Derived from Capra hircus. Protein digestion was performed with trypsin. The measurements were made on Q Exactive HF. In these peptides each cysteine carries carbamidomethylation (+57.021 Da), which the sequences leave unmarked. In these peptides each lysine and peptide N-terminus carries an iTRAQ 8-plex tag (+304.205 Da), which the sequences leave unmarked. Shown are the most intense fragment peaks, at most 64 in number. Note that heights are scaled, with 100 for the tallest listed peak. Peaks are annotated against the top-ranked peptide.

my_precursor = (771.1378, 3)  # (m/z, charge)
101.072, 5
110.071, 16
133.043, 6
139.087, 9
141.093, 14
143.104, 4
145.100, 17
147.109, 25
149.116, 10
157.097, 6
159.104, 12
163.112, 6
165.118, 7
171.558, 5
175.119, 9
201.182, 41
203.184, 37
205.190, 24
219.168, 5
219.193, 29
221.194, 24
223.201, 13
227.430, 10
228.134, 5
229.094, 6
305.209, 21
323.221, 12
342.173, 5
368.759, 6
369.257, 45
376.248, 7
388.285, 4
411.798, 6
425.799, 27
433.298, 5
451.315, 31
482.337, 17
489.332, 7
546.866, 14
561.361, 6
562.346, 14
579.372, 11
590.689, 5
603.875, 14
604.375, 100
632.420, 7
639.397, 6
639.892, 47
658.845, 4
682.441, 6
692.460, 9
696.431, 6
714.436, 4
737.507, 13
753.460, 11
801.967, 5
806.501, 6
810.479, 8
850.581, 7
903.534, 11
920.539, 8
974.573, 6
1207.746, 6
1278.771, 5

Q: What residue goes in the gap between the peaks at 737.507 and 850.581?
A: The observed gap, 113.074, agrees with the residue mass of leucine or isoleucine (L/I), 113.084.

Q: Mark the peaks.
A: 451.32 (y1); 579.37 (y2); 692.46 (y3); 806.50 (y4); 920.54 (y5); 737.51 (b1); 369.26 (b1++); 850.58 (b2); 425.80 (b2++); 482.34 (b3++); 546.87 (b4++); 1207.75 (b5); 604.38 (b5++); 1278.77 (b6); 639.89 (b6++); 696.43 (b7++); 753.46 (b8++); 810.48 (b9++); 561.36 (y2-H2O); 562.35 (y2-NH3); 801.97 (b9-NH3++); 228.13 (int. IN); 342.17 (int. INN); 101.07 (immonium Q); 305.21 (tag ion)

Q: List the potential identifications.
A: KILEDAINNLQK
Probability: 0.99

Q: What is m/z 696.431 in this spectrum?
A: m/z 696.431 represents b7++, namely the first 7 residues (KILEDAI), charge 2+.

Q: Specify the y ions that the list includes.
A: y1, y2, y3, y4 and y5.

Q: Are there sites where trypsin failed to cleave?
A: The chain stayed uncut after K1, which makes 1.

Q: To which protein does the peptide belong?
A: Nesprin-2 (SYNE2, A0A452F2C5), residues 2713 to 2724; it is shared, with other genes numbering 1.